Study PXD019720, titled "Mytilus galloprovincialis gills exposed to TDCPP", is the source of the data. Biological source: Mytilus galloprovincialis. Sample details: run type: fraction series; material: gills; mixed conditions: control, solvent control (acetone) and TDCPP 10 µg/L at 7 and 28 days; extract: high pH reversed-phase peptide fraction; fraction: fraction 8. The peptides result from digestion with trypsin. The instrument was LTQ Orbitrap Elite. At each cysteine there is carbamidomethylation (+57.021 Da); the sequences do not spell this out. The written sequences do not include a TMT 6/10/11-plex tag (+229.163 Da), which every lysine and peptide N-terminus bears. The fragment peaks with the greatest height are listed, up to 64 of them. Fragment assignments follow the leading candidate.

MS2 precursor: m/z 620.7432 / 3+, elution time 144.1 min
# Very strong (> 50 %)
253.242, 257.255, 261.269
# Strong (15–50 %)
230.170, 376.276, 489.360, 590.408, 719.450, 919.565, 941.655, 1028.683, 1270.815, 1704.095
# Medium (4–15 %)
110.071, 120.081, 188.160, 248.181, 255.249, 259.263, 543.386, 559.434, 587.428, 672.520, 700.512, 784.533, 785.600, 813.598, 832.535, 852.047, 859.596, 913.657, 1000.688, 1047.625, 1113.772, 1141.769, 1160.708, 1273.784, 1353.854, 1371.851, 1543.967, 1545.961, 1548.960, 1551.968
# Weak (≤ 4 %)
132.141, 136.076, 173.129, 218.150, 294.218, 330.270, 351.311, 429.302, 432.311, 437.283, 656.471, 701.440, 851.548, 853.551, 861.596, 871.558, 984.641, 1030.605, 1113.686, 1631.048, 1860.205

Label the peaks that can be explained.
376.276 -> y1, 489.360 -> y2, 590.408 -> y3, 719.450 -> y4, 832.535 -> y5, 919.565 -> y6, 1047.625 -> y7, 1160.708 -> y8, 1273.784 -> y9, 587.428 -> b1, 294.218 -> b1^2, 700.512 -> b2, 813.598 -> b3, 941.655 -> b4, 1028.683 -> b5, 1141.769 -> b6, 1270.815 -> b7, 1371.851 -> b8, 701.440 -> y4-H2O, 1030.605 -> y7-NH3, 1353.854 -> b8-H2O, 559.434 -> a1, 672.520 -> a2, 785.600 -> a3, 913.657 -> a4, 1000.688 -> a5, 1113.772 -> a6, 1860.205 -> p, 230.170 -> whole tag

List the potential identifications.
#1 KILQSLETLK [almost certain, 99%]